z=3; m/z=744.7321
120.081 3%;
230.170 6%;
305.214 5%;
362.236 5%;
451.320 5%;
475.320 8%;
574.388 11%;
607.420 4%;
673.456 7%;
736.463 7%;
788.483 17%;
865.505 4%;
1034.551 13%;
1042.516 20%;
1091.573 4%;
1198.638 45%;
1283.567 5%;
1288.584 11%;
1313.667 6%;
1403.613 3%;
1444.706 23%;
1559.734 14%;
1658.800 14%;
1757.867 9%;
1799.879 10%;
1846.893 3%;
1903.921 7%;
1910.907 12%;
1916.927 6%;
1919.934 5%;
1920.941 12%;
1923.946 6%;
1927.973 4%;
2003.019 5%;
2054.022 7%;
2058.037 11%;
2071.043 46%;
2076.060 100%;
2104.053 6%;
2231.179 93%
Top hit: (+304.21)-GLVVDMDGFEEERK(+304.21) [confident, 99%]
Molecular formula: C85[13C]14H160N20[15N]4O31S
Monoisotopic mass: 2231.1753 Da
Error: -0.4 ppm
Organism: Rattus norvegicus
Precursor neutral mass: 2231.174 Da
Explained peaks: {"Imm-F": 120.081, "cleaved tag": 305.214, "b1": 362.236, "y1": 451.320, "b2": 475.320, "b3": 574.388, "y2": 607.420, "b4": 673.456, "y3": 736.463, "b5": 788.483, "y4": 865.505, "b7": 1034.551, "b8": 1091.573, "y7": 1198.638, "y8": 1313.667, "y9": 1444.706, "y10": 1559.734, "y11": 1658.800, "y12": 1757.867}

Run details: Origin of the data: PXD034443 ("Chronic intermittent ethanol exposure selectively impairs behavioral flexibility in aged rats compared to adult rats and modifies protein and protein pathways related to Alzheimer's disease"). Organism: Rattus norvegicus. Experimental condition: material: hippocampus; time: young adult (8 weeks old at start); tmt mix: ethanol gavage and water gavage rats; fraction: 20. Protein cleavage by trypsin. Instrument = Q Exactive HF.